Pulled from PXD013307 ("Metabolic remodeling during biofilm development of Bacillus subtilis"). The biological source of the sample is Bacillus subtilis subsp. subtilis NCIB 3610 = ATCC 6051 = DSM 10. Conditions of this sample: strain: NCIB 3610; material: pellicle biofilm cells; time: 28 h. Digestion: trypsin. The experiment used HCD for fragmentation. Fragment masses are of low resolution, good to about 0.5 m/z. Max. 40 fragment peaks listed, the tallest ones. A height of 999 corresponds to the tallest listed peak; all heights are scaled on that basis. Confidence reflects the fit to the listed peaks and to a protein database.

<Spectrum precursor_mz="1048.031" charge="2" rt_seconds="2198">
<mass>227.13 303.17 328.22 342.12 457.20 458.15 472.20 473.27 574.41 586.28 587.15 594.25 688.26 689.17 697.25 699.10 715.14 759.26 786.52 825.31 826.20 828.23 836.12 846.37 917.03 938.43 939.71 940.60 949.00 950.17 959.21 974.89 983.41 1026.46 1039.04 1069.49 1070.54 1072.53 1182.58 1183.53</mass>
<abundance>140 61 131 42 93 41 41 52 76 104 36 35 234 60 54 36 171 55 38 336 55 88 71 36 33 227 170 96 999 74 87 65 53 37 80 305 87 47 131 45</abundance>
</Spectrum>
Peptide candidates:
* VVPETEEEIMLHNTAVQR (99%)
Modified residues: none
Formula: C89H147N25O31S
Bonds covered: 10 of 17
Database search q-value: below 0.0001
Precursor neutral mass: 2094.047 Da
Stretches of unproven order: P3-E4, T5-E8, A15-V16, Q17-R18
Ions assigned: 949.00 = y16^2 | 825.31 = y7 | 1069.49 = y9 | 688.26 = y6 | 938.43 = y8 | 1182.58 = y10 | 1070.54 = y9 M+1 | 1039.04 = parent-18^2 | 574.41 = y5 | 836.12 = y14^2 | 303.17 = y2 | 689.17 = y6 M+1 | 826.20 = y7 M+1 | 473.27 = y4 | 1183.53 = y10 M+1 | 1026.46 = b9